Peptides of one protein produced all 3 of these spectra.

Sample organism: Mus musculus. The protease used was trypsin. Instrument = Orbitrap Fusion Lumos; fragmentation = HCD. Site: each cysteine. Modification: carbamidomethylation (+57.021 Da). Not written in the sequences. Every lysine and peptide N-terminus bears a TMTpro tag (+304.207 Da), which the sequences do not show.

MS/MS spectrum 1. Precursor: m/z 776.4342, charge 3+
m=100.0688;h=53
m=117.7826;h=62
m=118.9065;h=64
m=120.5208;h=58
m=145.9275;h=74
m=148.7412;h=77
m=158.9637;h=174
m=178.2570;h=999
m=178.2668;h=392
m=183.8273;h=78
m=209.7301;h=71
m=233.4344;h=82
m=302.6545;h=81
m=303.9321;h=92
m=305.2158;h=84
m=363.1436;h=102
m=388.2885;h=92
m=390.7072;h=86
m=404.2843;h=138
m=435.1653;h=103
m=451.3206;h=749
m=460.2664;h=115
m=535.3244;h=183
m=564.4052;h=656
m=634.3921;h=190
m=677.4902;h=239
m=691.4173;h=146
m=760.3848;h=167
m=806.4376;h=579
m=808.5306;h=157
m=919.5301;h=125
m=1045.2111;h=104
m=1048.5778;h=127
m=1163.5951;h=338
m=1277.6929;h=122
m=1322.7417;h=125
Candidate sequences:
1) VMVGDLEDINEMIIK, 0.99
Explained peaks:
  451.32 y1
  564.41 y2
  806.44 b5
  1163.60 b8
  677.49 y3
  634.39 b3
  535.32 b2
  808.53 y4
  691.42 b4
  404.28 b1
  1048.58 b7
  919.53 b6
  305.22 cleaved tag

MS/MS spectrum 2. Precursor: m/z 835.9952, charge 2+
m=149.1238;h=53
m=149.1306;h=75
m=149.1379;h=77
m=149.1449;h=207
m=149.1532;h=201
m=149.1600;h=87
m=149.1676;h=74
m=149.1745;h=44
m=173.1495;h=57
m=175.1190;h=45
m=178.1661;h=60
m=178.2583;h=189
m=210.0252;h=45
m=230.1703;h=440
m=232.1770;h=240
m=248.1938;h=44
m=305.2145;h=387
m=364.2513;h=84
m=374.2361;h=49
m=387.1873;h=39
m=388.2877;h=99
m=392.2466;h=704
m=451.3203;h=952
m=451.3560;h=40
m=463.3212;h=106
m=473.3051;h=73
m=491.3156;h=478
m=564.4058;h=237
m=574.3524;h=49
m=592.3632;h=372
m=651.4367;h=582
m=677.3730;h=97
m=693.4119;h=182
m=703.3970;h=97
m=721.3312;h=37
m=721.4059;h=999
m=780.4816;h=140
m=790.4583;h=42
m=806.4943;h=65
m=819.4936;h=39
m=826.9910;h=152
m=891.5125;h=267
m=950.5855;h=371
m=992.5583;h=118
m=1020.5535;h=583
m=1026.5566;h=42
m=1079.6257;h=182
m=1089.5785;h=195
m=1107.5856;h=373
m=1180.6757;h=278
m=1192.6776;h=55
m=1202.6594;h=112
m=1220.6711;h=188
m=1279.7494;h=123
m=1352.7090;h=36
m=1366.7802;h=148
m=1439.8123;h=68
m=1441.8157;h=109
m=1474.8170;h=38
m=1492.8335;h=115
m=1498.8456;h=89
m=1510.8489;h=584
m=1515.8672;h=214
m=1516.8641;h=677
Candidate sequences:
1) SVTELGESLK, 0.99
Explained peaks:
  721.41 b4
  451.32 y1
  392.25 b1
  1020.55 b7
  651.44 y3
  491.32 b2
  305.21 cleaved tag
  1107.59 b8
  592.36 b3
  950.59 y6
  1180.68 y8
  891.51 b6
  564.41 y2
  1089.58 b8-H2O
  1220.67 b9
  693.41 a4
  1079.63 y7
  826.99 precursor-H2O^2
  780.48 y4
  1279.75 y9
  992.56 a7
  1202.66 b9-H2O
  463.32 a2
  703.40 b4-H2O
  364.25 a1
  473.31 b2-H2O
  1192.68 a9
  574.35 b3-H2O
  387.19 int. LGES
  819.49 y5-H2O

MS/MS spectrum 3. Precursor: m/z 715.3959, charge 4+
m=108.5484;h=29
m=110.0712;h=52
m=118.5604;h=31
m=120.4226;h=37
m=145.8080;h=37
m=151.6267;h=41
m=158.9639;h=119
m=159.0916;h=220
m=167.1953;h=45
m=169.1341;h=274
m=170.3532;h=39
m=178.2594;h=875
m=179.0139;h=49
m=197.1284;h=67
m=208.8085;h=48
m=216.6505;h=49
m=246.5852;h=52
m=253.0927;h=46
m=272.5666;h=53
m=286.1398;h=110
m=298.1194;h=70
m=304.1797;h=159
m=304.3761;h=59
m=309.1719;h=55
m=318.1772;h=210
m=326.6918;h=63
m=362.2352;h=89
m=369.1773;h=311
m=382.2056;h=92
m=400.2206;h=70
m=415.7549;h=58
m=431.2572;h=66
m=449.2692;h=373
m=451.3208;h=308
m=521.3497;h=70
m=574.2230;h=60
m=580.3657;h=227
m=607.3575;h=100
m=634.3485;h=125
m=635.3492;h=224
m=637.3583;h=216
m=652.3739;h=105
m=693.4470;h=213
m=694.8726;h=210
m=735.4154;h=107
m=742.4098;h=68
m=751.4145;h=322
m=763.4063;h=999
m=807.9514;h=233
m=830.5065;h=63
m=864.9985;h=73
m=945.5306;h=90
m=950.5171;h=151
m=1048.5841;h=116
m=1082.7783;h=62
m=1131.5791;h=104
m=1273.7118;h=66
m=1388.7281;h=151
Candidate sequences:
1) GSWQPVGDLLIDSLQDHLEK, 0.99
Explained peaks:
  763.41 b4
  449.27 b2
  751.41 y10^2
  369.18 int. PVGD
  451.32 y1
  169.13 int. PV-CO
  807.95 y11^2
  580.37 y2
  635.35 b3
  159.09 immonium W
  637.36 y8^2
  693.45 y3
  694.87 y9^2
  950.52 y14^2
  1388.73 y9
  1048.58 y16^2
  286.14 int. GDL
  735.42 a4
  1131.58 b8
  607.36 a3
  945.53 y5
  362.24 b1
  742.41 y10-H2O^2
  197.13 int. PV
  1273.71 y8
  431.26 b2-H2O
  830.51 y4
  415.75 y4^2
  110.07 immonium H
  253.09 int. DH

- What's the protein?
  Dystrophin (Dmd, P11531).